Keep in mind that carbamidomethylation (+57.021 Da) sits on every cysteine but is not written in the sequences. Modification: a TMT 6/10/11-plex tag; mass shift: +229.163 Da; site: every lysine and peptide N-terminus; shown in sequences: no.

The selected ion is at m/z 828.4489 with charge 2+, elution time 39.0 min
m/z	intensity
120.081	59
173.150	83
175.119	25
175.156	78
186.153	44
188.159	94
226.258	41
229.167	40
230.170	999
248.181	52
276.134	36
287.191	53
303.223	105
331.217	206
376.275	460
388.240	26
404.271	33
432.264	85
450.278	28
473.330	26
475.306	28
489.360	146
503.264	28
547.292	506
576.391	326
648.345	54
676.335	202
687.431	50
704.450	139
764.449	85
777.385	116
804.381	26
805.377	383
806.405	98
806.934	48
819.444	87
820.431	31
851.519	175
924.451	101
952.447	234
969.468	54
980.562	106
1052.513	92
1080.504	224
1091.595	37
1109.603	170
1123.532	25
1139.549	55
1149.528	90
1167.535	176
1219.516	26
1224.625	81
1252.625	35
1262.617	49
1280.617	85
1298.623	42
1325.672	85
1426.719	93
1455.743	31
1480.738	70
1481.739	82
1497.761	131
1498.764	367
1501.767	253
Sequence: TTDEEFQSLK (very high)
Calculated monoisotopic mass: 1654.8820 Da; Error: +0.8 ppm; Matched intensity: 71%; Source protein: Golgin subfamily A member 4 (GOLGA4, Q13439); Protein positions: 1180-1189; Taxon: Homo sapiens; Precursor neutral mass: 1654.883 Da; Order not fixed by the main ion series: none
Peak annotations:
y1+	376.28
y2+	489.36
y3+	576.39
y4+	704.45
y5+	851.52
y6+	980.56
y7+	1109.60
y8+	1224.63
y9+	1325.67
b1+	331.22
b2+	432.26
b3+	547.29
b4+	676.34
b5+	805.38
b6+	952.45
b7+	1080.50
b8+	1167.54
b9+	1280.62
y7-H2O+	1091.60
b8-H2O+	1149.53
b9-H2O+	1262.62
a1+	303.22
a2+	404.27
a5+	777.39
a6+	924.45
a7+	1052.51
a9+	1252.63
p-H2O++	819.44
int(FQ)	276.13
Imm-F	120.08
whole tag	230.17

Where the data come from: Source organism: Homo sapiens. Sample details: strain: SaOS-2; material: osteosarcoma cells; tmt mix: MST4 overexpression and empty vector control, three replicates each. Digestion was done with trypsin. MS2 spectra: HCD, acquired on Orbitrap Fusion.